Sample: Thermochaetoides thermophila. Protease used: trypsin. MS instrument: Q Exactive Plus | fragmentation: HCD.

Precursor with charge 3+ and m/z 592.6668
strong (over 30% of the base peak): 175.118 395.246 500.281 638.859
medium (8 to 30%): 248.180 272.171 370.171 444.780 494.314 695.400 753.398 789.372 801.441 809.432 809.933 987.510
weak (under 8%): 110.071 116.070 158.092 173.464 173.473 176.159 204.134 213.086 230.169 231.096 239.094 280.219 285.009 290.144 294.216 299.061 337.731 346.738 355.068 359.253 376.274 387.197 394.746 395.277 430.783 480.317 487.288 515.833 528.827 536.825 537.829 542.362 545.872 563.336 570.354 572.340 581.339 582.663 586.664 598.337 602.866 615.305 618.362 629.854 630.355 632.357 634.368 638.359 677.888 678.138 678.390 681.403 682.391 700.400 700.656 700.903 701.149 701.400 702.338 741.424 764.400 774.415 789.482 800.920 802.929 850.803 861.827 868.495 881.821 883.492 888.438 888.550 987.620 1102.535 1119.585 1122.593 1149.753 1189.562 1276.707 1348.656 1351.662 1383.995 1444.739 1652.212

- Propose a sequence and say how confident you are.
    (tmt)-K(tmt)SDVVSSDLPDR (99%)

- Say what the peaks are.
  638.86	b8^2+
395.25	b3^2+
500.28	y4
175.12	y1
987.51	y9
801.44	b11^2+
494.31	b5^2+
444.78	b4^2+
370.17	y3-17
695.40	b9^2+
789.37	y7
586.66	precursor-18^3+
230.17	cleaved tag
888.44	y8
387.20	y3
537.83	b6^2+
702.34	y6
630.36	b8-18^2+ isotope
213.09	internal PD
1276.71	b8
294.22	b1^2+
1189.56	y11
629.85	b8-18^2+
789.48	b3
581.34	b7^2+
888.55	b4
572.34	b7-18^2+
615.31	y5
158.09	y1-17
290.14	y2
528.83	b6-18^2+
987.62	b5
337.73	b2^2+
1102.54	y10

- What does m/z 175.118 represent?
  That peak, m/z 175.118, is y1: the last residue (R), charge 1+.

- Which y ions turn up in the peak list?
  y1, y2, y3, y4, y5, y6, y7, y8, y9, y10 and y11.